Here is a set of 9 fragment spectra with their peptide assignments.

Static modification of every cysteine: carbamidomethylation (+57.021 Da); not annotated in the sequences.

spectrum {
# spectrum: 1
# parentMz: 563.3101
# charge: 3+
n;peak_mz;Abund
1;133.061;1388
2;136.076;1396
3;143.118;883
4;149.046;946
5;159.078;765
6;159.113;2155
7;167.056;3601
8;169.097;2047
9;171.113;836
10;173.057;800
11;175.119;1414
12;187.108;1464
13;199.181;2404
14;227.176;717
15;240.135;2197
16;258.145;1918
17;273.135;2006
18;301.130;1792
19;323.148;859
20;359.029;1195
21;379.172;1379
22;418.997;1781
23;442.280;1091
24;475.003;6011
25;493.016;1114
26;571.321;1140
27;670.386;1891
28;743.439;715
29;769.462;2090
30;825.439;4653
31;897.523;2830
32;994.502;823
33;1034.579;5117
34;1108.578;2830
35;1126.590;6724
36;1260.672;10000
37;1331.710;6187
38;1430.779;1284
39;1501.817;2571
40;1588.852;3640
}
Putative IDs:
* VSAVAPEHQVVEAPVR (high, 99%)
Explained peaks: AV-CO internal (143.118), SA internal (159.078), a2 (159.113), b2-H2O (169.097), AV internal (171.113), y1 (175.119), b2 (187.108), b3-H2O (240.135), b3 (258.145), y4 (442.280), y5 (571.321), y6 (670.386), y7 (769.462), y8 (897.523), y9 (1034.579), y11 (1260.672), y12 (1331.710), y13 (1430.779), y14 (1501.817), y15 (1588.852)

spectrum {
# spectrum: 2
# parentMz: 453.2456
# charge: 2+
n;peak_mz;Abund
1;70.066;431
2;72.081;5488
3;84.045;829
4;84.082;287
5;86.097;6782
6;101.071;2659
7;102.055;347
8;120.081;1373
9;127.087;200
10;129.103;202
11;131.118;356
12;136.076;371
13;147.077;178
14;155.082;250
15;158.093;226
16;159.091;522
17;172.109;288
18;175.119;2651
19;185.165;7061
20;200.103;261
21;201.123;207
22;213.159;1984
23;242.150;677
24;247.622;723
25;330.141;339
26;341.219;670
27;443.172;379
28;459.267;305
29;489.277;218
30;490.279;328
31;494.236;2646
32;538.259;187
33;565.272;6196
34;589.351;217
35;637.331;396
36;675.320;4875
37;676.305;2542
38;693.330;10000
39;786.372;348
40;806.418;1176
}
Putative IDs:
* VLQAFGDR (high, 99%)
Explained peaks: immonium V (72.081), immonium Q-NH3 (84.045), immonium L/I (86.097), immonium Q (101.071), immonium F (120.081), y1-NH3 (158.093), QA-CO internal (172.109), y1 (175.119), a2 (185.165), QA internal (200.103), b2 (213.159), LQ internal (242.150), y4^2+ (247.622), y3-NH3 (330.141), b3 (341.219), y4 (494.236), y5 (565.272), y6-H2O (675.320), y6-NH3 (676.305), y6 (693.330), y7 (806.418)

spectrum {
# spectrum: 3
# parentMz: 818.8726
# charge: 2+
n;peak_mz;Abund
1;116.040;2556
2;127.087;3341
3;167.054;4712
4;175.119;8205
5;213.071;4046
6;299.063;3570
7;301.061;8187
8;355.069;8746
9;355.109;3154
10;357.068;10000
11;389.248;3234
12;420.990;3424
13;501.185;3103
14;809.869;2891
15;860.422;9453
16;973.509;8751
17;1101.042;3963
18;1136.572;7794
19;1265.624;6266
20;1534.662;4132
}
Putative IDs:
* CPNEYLNQNDTLR (high, 99%)
Explained peaks: y1 (175.119), b3-NH3 (355.109), y3 (389.248), b4 (501.185), precursor-H2O^2+ (809.869), y7 (860.422), y8 (973.509), y9 (1136.572), y10 (1265.624)

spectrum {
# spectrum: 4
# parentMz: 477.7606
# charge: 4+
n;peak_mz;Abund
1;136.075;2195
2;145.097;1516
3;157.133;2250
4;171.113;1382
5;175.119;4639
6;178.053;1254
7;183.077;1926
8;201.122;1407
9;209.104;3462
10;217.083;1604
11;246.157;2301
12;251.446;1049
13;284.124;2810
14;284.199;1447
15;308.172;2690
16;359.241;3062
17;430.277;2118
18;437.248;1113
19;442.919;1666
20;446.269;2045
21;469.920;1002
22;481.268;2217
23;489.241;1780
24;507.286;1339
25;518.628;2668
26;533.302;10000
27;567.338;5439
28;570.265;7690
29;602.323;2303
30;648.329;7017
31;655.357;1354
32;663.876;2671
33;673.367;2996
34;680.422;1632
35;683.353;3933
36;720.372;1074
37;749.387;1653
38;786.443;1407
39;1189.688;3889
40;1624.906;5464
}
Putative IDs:
* [Gln->pyro-Glu]-QATALNHSATHLLHAALR (high, 99%)
Explained peaks: y1 (175.119), b2 (183.077), b3 (284.124), y3 (359.241), y4 (430.277), y12^3+ (442.919), y14^3+ (518.628), y5 (567.338), y12-NH3^2+ (655.357), y12^2+ (663.876), y6 (680.422), y11 (1189.688), y15 (1624.906)

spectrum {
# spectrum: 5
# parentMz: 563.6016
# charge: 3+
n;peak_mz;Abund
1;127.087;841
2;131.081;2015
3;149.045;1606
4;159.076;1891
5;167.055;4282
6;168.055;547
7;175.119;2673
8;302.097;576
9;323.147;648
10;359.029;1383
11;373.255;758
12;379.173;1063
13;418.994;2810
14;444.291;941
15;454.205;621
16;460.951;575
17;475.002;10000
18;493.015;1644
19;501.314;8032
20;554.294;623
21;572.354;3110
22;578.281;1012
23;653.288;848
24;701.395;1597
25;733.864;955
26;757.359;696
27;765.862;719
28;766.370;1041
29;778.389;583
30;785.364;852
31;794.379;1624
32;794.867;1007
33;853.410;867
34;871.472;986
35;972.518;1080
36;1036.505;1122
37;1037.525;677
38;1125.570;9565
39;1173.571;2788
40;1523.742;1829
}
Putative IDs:
* TGDEIHTSM[Oxidation]EAGAVVR (high, 99%)
Explained peaks: a2 (131.081), b2 (159.076), y1 (175.119), GDE internal (302.097), y3 (373.255), y4 (444.291), y5 (501.314), y6 (572.354), y11-H2O^2+ (578.281), b6 (653.288), y7 (701.395), y14-CH4SO^2+ (733.864), y14-NH3^2+ (757.359), y14^2+ (765.862), y14^2+ isotope (766.370), y15-H2O^2+ (785.364), y15^2+ (794.379), y10 (1036.505), y11 (1173.571), y15-CH4SO (1523.742)

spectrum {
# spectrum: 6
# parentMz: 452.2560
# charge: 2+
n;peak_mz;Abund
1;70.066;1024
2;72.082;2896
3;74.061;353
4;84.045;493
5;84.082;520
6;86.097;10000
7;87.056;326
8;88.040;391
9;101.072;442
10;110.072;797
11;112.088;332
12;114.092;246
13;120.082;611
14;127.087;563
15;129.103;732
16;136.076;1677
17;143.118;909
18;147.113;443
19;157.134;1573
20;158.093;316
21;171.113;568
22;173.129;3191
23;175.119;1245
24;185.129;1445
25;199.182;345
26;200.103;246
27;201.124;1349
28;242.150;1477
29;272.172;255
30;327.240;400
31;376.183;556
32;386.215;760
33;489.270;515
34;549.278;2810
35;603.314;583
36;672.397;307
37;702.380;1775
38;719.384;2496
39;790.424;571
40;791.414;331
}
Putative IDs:
* LAGIYGPGR (high, 99%)
Explained peaks: immonium P (70.066), immonium L/I (86.097), immonium R-NH3 (112.088), immonium Y (136.076), GI-CO internal (143.118), a2 (157.134), y1-NH3 (158.093), GI internal (171.113), y1 (175.119), b2 (185.129), b3 (242.150), y4 (386.215), y5 (549.278), y7 (719.384), y8 (790.424)

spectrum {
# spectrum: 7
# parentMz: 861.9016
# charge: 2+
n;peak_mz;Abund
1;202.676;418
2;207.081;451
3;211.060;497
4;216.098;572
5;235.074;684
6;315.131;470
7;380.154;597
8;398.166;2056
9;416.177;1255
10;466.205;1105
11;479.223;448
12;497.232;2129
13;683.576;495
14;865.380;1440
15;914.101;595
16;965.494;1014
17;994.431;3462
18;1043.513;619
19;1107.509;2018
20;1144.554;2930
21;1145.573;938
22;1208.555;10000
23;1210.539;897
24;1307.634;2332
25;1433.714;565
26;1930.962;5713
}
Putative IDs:
* EANTVTLEDNGIGM[Oxidation]SR (fairly high, 90%)
Explained peaks: M[Oxidation]S-CO internal (207.081), NT internal (216.098), M[Oxidation]S internal (235.074), b3 (315.131), b4-H2O (398.166), b4 (416.177), y4 (466.205), b5-H2O (497.232), y8 (865.380), y9 (994.431), y10-CH4SO (1043.513), y10 (1107.509), y11-CH4SO (1144.554), y11 (1208.555), y12 (1307.634)

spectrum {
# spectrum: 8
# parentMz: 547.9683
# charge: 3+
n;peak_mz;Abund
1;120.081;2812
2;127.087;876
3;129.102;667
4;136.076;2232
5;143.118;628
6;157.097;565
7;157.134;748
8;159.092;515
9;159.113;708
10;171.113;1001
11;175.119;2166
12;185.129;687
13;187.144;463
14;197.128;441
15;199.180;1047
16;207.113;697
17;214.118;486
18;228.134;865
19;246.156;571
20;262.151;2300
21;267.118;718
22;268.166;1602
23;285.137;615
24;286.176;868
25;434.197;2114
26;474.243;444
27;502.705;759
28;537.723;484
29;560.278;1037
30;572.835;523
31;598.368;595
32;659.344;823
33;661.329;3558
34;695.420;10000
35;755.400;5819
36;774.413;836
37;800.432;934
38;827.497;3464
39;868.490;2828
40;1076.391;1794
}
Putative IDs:
* IRGGEIELLNIGDSR (fairly high, 90%)
Explained peaks: b2-NH3^2+ (127.087), y1 (175.119), y2 (262.151), y4 (434.197), y6 (661.329), b7 (755.400), y7 (774.413), b8 (868.490)

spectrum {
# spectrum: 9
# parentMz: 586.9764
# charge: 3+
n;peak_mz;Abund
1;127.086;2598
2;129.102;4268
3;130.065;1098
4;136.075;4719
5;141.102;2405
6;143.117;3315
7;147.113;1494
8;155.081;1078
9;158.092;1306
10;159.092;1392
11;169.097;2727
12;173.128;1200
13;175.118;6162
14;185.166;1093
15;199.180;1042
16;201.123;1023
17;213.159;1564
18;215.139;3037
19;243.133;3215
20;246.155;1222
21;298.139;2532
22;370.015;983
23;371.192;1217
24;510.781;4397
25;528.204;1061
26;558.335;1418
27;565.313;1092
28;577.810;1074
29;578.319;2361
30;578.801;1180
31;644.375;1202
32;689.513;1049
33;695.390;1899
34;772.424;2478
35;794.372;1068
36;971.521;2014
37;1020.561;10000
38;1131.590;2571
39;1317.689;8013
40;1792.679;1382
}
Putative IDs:
* IEQAPAEPDLHALAQR (fairly high, 90%)
Explained peaks: AP-CO internal (141.102), y1-NH3 (158.092), AP internal (169.097), y1 (175.118), a2 (215.139), b2 (243.133), PAE internal (298.139), b3 (371.192), y9^2+ (510.781), y5 (558.335), y6 (695.390), y9 (1020.561), y10-H2O (1131.590), y12 (1317.689)

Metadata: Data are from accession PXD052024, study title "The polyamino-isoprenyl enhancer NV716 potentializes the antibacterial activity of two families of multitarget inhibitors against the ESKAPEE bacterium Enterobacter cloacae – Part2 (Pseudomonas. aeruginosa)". Source species: Pseudomonas aeruginosa BWHPSA046. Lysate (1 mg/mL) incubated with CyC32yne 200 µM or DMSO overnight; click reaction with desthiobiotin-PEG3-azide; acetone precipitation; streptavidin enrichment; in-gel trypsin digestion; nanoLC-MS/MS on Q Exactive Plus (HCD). Peptides were produced with trypsin as the protease. Mass spectrometer used: Q Exactive Plus. Charge deconvolution was applied to those fragments whose charge was readable.